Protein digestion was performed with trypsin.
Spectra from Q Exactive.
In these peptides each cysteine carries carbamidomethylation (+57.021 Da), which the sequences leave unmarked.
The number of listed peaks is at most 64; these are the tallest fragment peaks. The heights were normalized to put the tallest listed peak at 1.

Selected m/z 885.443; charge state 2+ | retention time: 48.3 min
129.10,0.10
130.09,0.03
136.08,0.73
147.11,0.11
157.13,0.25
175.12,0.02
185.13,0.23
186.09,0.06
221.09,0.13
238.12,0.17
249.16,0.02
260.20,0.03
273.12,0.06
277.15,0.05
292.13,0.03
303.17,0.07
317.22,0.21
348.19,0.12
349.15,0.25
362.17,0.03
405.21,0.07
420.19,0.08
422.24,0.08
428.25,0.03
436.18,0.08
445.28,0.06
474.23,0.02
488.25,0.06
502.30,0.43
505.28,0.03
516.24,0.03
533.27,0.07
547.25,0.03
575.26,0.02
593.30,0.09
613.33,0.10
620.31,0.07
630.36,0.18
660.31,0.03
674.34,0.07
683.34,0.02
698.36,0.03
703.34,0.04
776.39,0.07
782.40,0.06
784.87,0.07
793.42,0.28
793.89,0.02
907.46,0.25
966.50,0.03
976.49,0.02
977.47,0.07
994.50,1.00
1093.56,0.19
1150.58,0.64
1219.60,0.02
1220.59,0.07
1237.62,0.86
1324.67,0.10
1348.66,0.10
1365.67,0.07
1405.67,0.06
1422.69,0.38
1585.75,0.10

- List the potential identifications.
  ALYGQSGVSNYQGQGLK
Conf.: confident

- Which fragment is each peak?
  147.11 y_1+
260.20 y_2+
317.22 y_3+
445.28 y_4+
502.30 y_5+
630.36 y_6+
793.42 y_7+
907.46 y_8+
994.50 y_9+
1093.56 y_10+
1150.58 y_11+
1237.62 y_12+
1365.67 y_13+
683.34 y_13++
1422.69 y_14+
1585.75 y_15+
185.13 b_2+
348.19 b_3+
405.21 b_4+
533.27 b_5+
620.31 b_6+
776.39 b_8+
977.47 b_10+
129.10 y_1-H2O+
130.09 y_1-NH3+
428.25 y_4-NH3+
613.33 y_6-NH3+
976.49 y_9-H2O+
1219.60 y_12-H2O+
1220.59 y_12-NH3+
1348.66 y_13-NH3+
674.34 y_13-H2O++
1405.67 y_14-NH3+
703.34 y_14-NH3++
784.87 y_15-NH3++
516.24 b_5-NH3+
157.13 a_2+
505.28 a_5+
186.09 internal-GQ
221.09 internal-YG
249.16 internal-LY-CO
273.12 internal-GQS
277.15 internal-LY
292.13 internal-YQ
349.15 internal-YGQ
436.18 internal-YGQS
136.08 Imm-Y

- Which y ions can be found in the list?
  y1, y2, y3, y4, y5, y6, y7, y8, y9, y10, y11, y12, y13, y14 and y15.

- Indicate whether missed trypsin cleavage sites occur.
  Missed sites: 0.

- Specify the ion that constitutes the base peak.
  The identity of the m/z 994.50 peak is y_9+: the last 9 residues (SNYQGQGLK), charge 1+.